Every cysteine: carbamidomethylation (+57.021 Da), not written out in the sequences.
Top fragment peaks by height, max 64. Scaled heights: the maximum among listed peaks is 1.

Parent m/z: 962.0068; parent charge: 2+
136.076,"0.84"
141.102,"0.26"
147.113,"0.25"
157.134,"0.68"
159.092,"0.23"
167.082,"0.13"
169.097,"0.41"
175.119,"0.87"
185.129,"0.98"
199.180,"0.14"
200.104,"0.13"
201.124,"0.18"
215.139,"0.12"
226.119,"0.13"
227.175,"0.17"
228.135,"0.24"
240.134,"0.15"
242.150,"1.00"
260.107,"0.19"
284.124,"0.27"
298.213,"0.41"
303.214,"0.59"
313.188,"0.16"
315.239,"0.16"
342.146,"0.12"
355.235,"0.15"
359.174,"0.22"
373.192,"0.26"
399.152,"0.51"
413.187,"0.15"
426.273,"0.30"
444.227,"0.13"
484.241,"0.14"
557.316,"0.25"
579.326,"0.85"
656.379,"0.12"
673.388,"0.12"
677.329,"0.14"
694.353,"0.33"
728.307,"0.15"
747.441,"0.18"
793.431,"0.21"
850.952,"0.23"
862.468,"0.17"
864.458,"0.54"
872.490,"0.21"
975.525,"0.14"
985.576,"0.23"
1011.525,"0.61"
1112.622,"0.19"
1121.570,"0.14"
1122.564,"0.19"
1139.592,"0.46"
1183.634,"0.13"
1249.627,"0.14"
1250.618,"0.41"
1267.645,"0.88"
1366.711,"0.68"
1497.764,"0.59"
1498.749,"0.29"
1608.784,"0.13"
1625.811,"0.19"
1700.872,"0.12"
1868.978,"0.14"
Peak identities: 175.119 is y1 | 303.214 is y2 | 579.326 is y4 | 694.353 is y5 | 864.458 is y7 | 1011.525 is y8 | 1139.592 is y9 | 1267.645 is y10 | 1366.711 is y11 | 1497.764 is y12 | 1625.811 is y13 | 185.129 is b2 | 298.213 is b3 | 426.273 is b4 | 557.316 is b5 | 656.379 is b6 | 677.329 is y5-17 | 1121.570 is y9-18 | 1122.564 is y9-17 | 1249.627 is y10-18 | 1250.618 is y10-17 | 1608.784 is y13-17 | 157.134 is a2 | 199.180 is int. LL-28 | 227.175 is int. LL | 228.135 is int. VQ | 242.150 is int. LQ | 260.107 is int. QM | 355.235 is int. LLQ | 359.174 is int. QMV | 373.192 is int. LQM
Proposed peptides:
1. ALLQMVQQFAVDFEKR, 99%
PTMs: none
Chemical formula: C87H139N23O24S
Precursor error: -4.9 ppm
Share of listed intensity explained: 65%
Bonds covered: 12 of 15
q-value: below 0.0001
Precursor neutral mass: 1921.999 Da

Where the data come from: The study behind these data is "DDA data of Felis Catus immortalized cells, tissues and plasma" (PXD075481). The analysed material came from Felis catus. Recorded for this sample: material: brain tissue; health: healthy. Digestion was done with trypsin. Instrument used: Q Exactive HF. Fragmentation used: HCD.